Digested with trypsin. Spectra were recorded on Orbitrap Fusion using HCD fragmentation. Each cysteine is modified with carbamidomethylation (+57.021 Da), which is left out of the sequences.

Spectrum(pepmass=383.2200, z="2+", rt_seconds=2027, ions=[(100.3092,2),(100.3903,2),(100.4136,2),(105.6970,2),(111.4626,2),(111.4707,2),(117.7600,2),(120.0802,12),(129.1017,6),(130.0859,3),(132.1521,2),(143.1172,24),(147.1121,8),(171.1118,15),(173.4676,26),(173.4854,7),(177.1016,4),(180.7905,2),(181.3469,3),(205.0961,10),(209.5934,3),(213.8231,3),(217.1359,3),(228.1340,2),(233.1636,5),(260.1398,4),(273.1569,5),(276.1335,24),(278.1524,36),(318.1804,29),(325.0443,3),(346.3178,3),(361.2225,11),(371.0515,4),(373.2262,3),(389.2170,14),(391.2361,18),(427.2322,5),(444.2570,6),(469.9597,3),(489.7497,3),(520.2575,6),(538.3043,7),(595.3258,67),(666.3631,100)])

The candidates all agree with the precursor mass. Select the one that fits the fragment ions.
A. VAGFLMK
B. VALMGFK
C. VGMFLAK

A fits best.

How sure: 99%
Matched peaks:
y1	147.11
y2	278.15
y3	391.24
y4	538.30
y5	595.33
y6	666.36
b2	171.11
b3	228.13
y1-H2O	129.10
y1-NH3	130.09
y2-H2O	260.14
y3-H2O	373.23
a2	143.12
internal-GF-CO	177.10
internal-GF	205.10
internal-AGF	276.13
internal-GFL	318.18
internal-AGFL	389.22
imm(F)	120.08